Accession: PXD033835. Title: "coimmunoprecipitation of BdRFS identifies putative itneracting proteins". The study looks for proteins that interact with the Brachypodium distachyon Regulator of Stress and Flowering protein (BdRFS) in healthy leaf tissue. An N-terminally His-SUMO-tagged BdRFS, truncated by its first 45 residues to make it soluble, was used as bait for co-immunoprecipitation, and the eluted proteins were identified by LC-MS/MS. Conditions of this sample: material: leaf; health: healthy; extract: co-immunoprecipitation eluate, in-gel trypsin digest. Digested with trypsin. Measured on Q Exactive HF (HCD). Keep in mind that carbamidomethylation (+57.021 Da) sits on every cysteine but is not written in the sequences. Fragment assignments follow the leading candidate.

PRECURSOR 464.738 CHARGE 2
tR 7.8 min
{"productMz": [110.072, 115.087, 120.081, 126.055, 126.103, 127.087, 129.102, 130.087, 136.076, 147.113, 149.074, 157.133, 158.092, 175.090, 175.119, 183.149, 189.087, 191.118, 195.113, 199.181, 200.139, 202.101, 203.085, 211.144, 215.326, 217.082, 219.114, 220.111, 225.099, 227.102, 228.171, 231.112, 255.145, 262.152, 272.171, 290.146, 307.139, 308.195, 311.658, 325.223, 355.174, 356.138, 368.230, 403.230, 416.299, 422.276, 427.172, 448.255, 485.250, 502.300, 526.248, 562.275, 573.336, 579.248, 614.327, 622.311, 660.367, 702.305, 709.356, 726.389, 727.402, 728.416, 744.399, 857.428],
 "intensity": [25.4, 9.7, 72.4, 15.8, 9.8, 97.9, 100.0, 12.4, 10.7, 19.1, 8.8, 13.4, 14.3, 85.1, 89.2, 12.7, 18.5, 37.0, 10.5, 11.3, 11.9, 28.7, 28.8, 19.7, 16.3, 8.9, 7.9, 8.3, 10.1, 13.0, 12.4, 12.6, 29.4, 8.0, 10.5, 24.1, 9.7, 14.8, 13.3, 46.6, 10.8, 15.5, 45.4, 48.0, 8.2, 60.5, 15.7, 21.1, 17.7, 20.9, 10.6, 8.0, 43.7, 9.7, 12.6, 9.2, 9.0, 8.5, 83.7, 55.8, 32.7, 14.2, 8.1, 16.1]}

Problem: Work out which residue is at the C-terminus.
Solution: Arginine, R.

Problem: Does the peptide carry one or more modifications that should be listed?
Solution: Yes. Modification entry: oxidation on H3.

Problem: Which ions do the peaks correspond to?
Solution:
m/z 110.072: H immonium
m/z 158.092: y1-NH3
m/z 175.090: a2
m/z 175.119: y1
m/z 203.085: b2
m/z 290.146: y2
m/z 356.138: b3
m/z 403.230: y3
m/z 427.172: b4
m/z 502.300: y4
m/z 526.248: b5
m/z 573.336: y5
m/z 709.356: y6-NH3
m/z 726.389: y6
m/z 857.428: y7

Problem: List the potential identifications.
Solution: AMH[Oxidation]AVIDR
Probability correct: 90%

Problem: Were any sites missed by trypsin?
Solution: No site was missed.

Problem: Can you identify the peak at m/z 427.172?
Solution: The signal at m/z 427.172 is annotated b4: the first 4 residues (AMHA), charge 1+.